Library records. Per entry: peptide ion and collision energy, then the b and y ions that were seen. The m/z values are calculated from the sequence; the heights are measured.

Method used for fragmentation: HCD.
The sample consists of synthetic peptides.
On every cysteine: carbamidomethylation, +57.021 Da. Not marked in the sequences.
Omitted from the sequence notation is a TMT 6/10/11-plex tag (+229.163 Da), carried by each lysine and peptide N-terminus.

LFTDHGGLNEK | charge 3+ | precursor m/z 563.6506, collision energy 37
343.254(1000) b1
376.276(2500) y1
422.232(3701) b5^2
450.742(3999) b6^2
479.253(5298) b7^2
490.323(800) b2
492.277(700) y7^2
505.318(1899) y2
535.795(500) b8^2
591.370(700) b3
592.817(600) b9^2
619.361(4099) y3
657.338(300) b10^2
673.849(200) y10^2
706.397(10000) b4
732.445(1000) y4
789.467(1700) y5
843.456(400) b5
846.488(3000) y6
900.478(100) b6
957.499(200) b7
983.547(100) y7

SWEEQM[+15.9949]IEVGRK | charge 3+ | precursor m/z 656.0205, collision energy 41
266.692(400) y2^2
295.203(600) y3^2
317.202(6201) b1
344.737(6201) y4^2
376.276(9102) y1
409.258(1100) y5^2
465.800(2000) y6^2
503.282(4299) b2
589.398(1700) y3
632.324(10000) b3
688.467(2500) y4
732.390(400) y10^2
761.367(8701) b4
817.509(2100) y5
889.425(7100) b5
930.593(1801) y6
1036.461(700) b6
1590.778(1600) b11

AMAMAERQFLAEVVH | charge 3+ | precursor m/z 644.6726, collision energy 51
156.077(10000) y1
255.145(600) y2
301.207(3701) b1
432.248(1200) b2
495.757(900) b7^2
503.285(1500) b3
559.786(500) b8^2
633.320(500) b9^2
634.325(1400) b4
689.862(300) b10^2
705.363(800) b5
725.381(200) b11^2
834.405(600) b6
990.506(200) b7
1265.633(100) b9

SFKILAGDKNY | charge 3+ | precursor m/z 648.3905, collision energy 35
182.081(385) y1
296.124(256) y2
317.202(2563) b1
411.268(6284) b3^2
464.271(1282) b2
467.810(7690) b4^2
524.352(8975) b5^2
559.871(4487) b6^2
645.895(10000) b8^2
653.382(8076) y3
740.450(769) y9^2
768.409(1025) y4
813.985(1538) y10^2
821.529(769) b3
825.430(3975) y5
896.468(5127) y6
934.613(897) b4
1009.552(2563) y7
1047.697(641) b5
1118.734(385) b6
1122.636(897) y8
1290.782(385) b8

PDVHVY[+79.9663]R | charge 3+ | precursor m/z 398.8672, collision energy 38
175.119(1700) y1
327.642(3501) y4^2
339.692(300) b4^2
377.176(300) y5^2
418.149(2700) y2
442.250(10000) b2
517.217(5801) y3
541.318(1801) b3
654.276(1100) y4
678.377(200) b4
753.344(100) y5
868.371(100) y6

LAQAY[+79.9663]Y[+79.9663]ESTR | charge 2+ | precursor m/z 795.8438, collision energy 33
175.119(5200) y1
276.167(2500) y2
343.254(10000) b1
363.199(4299) y3
414.291(6899) b2
492.241(600) y4
542.350(4399) b3
613.387(2400) b4
624.720(100) y9^2
856.417(2000) b5
978.301(700) y6
1049.338(1899) y7
1099.446(700) b6
1177.396(200) y8
1228.489(1500) b7
1248.433(3501) y9
1315.521(400) b8

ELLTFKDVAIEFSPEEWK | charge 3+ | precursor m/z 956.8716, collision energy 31
359.213(2000) b1
376.276(4299) y1
459.250(1100) y5^2
472.297(1400) b2
502.766(500) y6^2
562.355(3201) y2
585.381(1899) b3
595.881(800) b6^2
653.395(10000) b7^2
686.429(900) b4
691.398(2200) y3
702.929(5498) b8^2
738.447(8398) b9^2
794.989(6802) b10^2
820.440(900) y4
859.511(8599) b11^2
917.493(9902) y5
933.045(6001) b12^2
976.561(7402) b13^2
1004.525(4500) y6
1018.559(700) y13^2
1089.609(800) b15^2
1142.617(1400) y15^2
1151.593(4399) y7
1154.130(1300) b16^2
1199.159(800) y16^2
1247.170(600) b17^2
1255.701(1100) y17^2
1280.636(3999) y8
1393.720(2000) y9
1464.757(1500) y10
1563.826(1400) y11

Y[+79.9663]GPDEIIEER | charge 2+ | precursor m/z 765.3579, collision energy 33
175.119(6899) y1
304.162(10000) y2
433.204(2100) y3
473.200(2600) b1
529.262(400) y9^2
530.221(1100) b2
546.288(1600) y4
659.372(2200) y5
742.301(6602) b4
788.415(5601) y6
871.344(3601) b5
984.428(3201) b6
1000.495(1000) y8
1057.516(2000) y9
1097.512(2700) b7
1226.554(3301) b8
1355.597(1801) b9

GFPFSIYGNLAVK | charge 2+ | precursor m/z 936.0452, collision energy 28
287.192(1700) b1
376.276(6099) y1
434.260(10000) b2
475.344(3101) y2
546.381(2400) y3
659.465(900) y4
678.381(1100) b4
719.419(1500) y11^2
765.413(1899) b5
773.508(600) y5
792.953(1100) y12^2
830.530(2400) y6
878.497(2700) b6
993.593(4099) y7
1041.561(1801) b7
1106.677(800) y8
1193.709(1400) y9
1212.625(800) b9
1325.709(1000) b10
1340.778(400) y10
1396.746(1600) b11
1437.830(5400) y11
1495.815(2000) b12

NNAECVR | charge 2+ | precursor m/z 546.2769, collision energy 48
175.119(10000) y1
274.187(1500) y2
344.213(2900) b1
434.218(3799) y3
458.256(7402) b2
529.293(5298) b3
563.261(1200) y4
634.298(1300) y5
658.336(6499) b4
748.341(1100) y6
818.366(1400) b5

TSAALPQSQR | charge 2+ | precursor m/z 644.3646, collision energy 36
175.119(2300) y1
303.178(400) y2
331.218(1500) b1
390.210(400) y3
418.250(1100) b2
489.287(2000) b3
518.268(200) y4
560.324(7100) b4
615.321(3501) y5
673.408(10000) b5
728.405(900) y6
770.461(200) b6
799.442(1400) y7
870.479(1500) y8
898.520(1100) b7
957.511(3501) y9
985.552(400) b8

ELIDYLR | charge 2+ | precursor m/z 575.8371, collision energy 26
175.119(2100) y1
359.213(700) b1
451.266(8198) y3
472.297(200) b2
566.293(200) y4
585.381(600) b3
679.377(200) y5
700.408(10000) b4
792.461(700) y6
863.471(1899) b5
976.555(2000) b6